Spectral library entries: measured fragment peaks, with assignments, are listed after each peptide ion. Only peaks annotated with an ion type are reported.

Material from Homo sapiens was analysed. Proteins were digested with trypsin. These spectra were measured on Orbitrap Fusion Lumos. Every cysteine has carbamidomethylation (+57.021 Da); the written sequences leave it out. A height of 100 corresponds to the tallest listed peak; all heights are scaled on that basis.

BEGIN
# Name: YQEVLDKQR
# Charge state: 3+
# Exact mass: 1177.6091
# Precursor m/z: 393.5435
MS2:
136.076 [100.0] = Y immonium
175.119 [25.9] = y1
330.197 [13.5] = y5 2+
431.271 [21.1] = y3
499.771 [18.3] = y8-NH3 2+
546.303 [32.5] = y4
659.386 [37.3] = y5
END
Reliability: confident, 98%

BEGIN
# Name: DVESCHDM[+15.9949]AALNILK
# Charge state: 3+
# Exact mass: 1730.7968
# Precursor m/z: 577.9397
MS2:
102.055 [1.1] = E immonium
110.072 [1.9] = H immonium
129.103 [4.4] = y1-H2O
130.087 [3.3] = y1-NH3
147.113 [7.6] = y1
187.109 [100.0] = a2
215.104 [17.9] = b2
228.136 [2.4] = internal LN
242.187 [1.2] = y2-H2O
260.199 [11.3] = y2
341.222 [1.1] = internal LNI
344.148 [2.2] = b3
373.281 [2.0] = y3
487.327 [3.8] = y4
539.310 [2.6] = y10-CH4SO 2+
571.310 [6.5] = y10 2+
600.410 [4.0] = y5
619.328 [1.2] = y11-CH4SO 2+
651.324 [5.3] = y11 2+
662.840 [3.9] = y12-CH4SO 2+
671.450 [4.2] = y6
694.841 [13.6] = y12 2+
727.364 [11.5] = y13-CH4SO 2+
742.486 [3.3] = y7
750.358 [15.2] = y13-H2O 2+
759.363 [20.6] = y13 2+
759.864 [25.1] = y13 2+ iso1
889.520 [2.0] = y8
940.548 [3.2] = y9-CH4SO
1004.549 [5.3] = y9
1141.610 [1.8] = y10
END
Reliability: confident, 99%

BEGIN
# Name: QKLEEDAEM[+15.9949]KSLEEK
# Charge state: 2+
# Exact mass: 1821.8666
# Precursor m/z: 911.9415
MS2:
129.102 [31.5] = y1-H2O
130.087 [2.9] = y1-NH3
147.113 [10.0] = y1
239.151 [40.6] = b2-H2O
240.135 [39.8] = b2-NH3
243.135 [5.1] = internal LE
257.161 [6.1] = b2
258.145 [13.7] = y2-H2O
276.156 [21.1] = y2
352.236 [5.5] = b3-H2O
353.219 [11.3] = b3-NH3
370.246 [20.9] = b3
387.189 [12.1] = y3-H2O
405.198 [11.1] = y3
481.280 [6.9] = b4-H2O
482.264 [12.0] = b4-NH3
499.290 [5.1] = b4
518.284 [9.7] = y4
587.300 [2.4] = y5-H2O
605.316 [19.8] = y5
610.322 [5.2] = b5-H2O
611.312 [5.6] = b5-NH3
725.347 [9.4] = b6-H2O
726.339 [9.2] = b6-NH3
733.409 [10.8] = y6
743.361 [5.5] = b6
783.873 [6.8] = y13 2+
797.377 [5.9] = b7-NH3
815.910 [3.6] = y14-CH4SO 2+
829.879 [4.7] = b14-H2O 2+
830.385 [6.5] = b14-NH3 2+
838.890 [2.7] = b14 2+
839.393 [4.1] = y14-NH3 2+
847.911 [4.0] = y14 2+
848.413 [5.0] = y14 2+ iso1
862.434 [10.1] = y7-H2O
879.943 [16.6] = parent-CH4SO 2+
880.448 [27.3] = y7
902.939 [37.1] = parent-H2O 2+
903.436 [100.0] = parent-NH3 2+
925.425 [5.2] = b8-H2O
926.417 [6.6] = b8-NH3
943.441 [4.8] = b8
945.488 [5.0] = y8-CH4SO
1009.480 [5.9] = y8
1016.531 [10.4] = y9-CH4SO
1080.526 [14.0] = y9
1090.479 [2.8] = b9
1131.555 [8.2] = y10-CH4SO
1178.516 [2.8] = y10-NH3
1195.553 [14.1] = y10
1260.597 [9.5] = y11-CH4SO
1324.592 [13.8] = y11
1389.640 [12.2] = y12-CH4SO
1435.616 [3.2] = y12-H2O
1453.637 [14.7] = y12
1502.726 [14.7] = y13-CH4SO
1530.721 [5.2] = b13-NH3
1548.730 [4.2] = y13-H2O
1549.714 [4.6] = y13-NH3
1566.723 [15.0] = y13
1567.724 [15.8] = y13 iso1
END
Reliability: confident, 99%